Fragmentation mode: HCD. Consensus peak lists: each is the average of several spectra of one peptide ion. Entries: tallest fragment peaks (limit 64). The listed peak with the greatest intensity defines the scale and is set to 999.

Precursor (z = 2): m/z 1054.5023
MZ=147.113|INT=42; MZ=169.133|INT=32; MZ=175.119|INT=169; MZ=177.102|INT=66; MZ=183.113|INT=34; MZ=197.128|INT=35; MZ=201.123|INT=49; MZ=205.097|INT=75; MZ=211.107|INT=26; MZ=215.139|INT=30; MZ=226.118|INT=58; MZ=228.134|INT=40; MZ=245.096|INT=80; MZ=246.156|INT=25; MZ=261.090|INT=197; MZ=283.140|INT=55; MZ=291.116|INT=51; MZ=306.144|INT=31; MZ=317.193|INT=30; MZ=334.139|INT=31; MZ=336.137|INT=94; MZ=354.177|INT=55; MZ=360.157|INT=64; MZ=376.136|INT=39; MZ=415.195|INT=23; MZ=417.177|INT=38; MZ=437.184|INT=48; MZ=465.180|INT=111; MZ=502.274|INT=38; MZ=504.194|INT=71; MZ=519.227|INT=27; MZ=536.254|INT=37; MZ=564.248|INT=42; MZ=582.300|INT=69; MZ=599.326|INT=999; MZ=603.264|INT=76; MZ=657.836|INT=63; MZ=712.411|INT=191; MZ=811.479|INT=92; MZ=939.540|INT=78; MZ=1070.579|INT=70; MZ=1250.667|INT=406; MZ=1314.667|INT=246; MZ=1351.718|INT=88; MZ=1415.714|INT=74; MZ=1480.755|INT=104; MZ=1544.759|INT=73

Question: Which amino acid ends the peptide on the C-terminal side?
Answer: The residue is arginine (R).

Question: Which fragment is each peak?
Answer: 175.12 y(1) | 177.10 a(2) | 205.10 b(2) | 228.13 internal QV | 245.10 internal PM(+15.99) | 246.16 y(2) | 261.09 internal ME | 283.14 internal PGGA | 317.19 y(3) | 336.14 b(3) | 354.18 internal PGGAA | 360.16 internal MEV | 376.14 internal PM(+15.99)M | 437.18 a(4) | 465.18 b(4) | 502.27 y(6) | 504.19 internal PM(+15.99)MQ | 536.25 a(5) | 564.25 b(5) | 582.30 y(7)-NH3 | 599.33 y(7) | 603.26 internal PM(+15.99)MQV | 657.84 y(13)++ | 712.41 y(8) | 811.48 y(9) | 939.54 y(10) | 1070.58 y(11) | 1250.67 y(13)-CH4SO | 1314.67 y(13) | 1351.72 y(14)-CH4SO | 1415.71 y(14) | 1480.76 y(15)-CH4SO | 1544.76 y(15)

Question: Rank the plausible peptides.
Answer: GFMEVETPM(+15.99)MQVIPGGAAAR (probable)

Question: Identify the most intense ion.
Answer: Ion y(7) is the peak at m/z 599.326: the last 7 residues (PGGAAAR), charge 1+.

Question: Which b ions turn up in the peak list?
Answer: b2, b3, b4 and b5.

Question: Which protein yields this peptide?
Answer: Lysine--tRNA ligase (lysS, P0A8N3), residues 202 to 221.

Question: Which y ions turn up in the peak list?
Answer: y1, y2, y3, y6, y7, y8, y9, y10, y11, y13, y14 and y15.